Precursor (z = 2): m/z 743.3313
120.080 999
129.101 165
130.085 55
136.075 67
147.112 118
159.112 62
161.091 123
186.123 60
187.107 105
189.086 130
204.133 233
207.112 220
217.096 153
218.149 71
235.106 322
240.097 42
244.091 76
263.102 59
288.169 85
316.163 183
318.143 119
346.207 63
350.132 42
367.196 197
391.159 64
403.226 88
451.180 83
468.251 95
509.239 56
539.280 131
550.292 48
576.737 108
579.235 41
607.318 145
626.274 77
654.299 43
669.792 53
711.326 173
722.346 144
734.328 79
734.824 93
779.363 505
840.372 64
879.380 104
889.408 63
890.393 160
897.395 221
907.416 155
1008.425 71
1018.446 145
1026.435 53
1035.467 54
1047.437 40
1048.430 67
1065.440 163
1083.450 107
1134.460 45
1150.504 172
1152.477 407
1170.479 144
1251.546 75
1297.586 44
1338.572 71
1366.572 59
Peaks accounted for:
147.112	y1 +K
218.149	y2 +A
346.207	y4 +GA
403.226	y5 +G
550.292	y6 +F
607.318	y7 +G
722.346	y8 +N(+0.98)
779.363	y9 +G
907.416	y10 +Q
1035.467	y11 +Q
1150.504	y12 +D
1297.586	y13 +F
189.086	b2 +TS
451.180	b4 +FD
579.235	b5 +Q
1083.450	b10
129.101	y1-H2O
130.085	y1-NH3
890.393	y10-NH3
1018.446	y11-NH3
1366.572	y14-H2O
318.143	b3-H2O
1065.440	b10-H2O
161.091	a2
734.328	p-H2O++
734.824	p-NH3++
207.112	internal SF-CO
217.096	internal SF-H2O
235.106	internal SF
244.091	internal DQ
263.102	internal FD
350.132	internal SFD
391.159	internal FDQ
120.080	Imm-F
Match: TSFDQQGN(+0.98)GFGGAAK
Confidence: 0.99
Chemical formula: C63H92N18O24
Matched intensity: 61%
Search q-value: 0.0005
Protein's organism: Caenorhabditis elegans
Order not shown by the fragments: T1-S2, G12-A13

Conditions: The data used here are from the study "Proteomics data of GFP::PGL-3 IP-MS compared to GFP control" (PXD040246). Taxonomy: Caenorhabditis elegans. The sample: material: embryos; treatment: heat stress (26 °C); extract: GFP-Trap immunoprecipitation. The digestion used trypsin. Mass spectrometer Orbitrap Exploris 480, fragmentation HCD.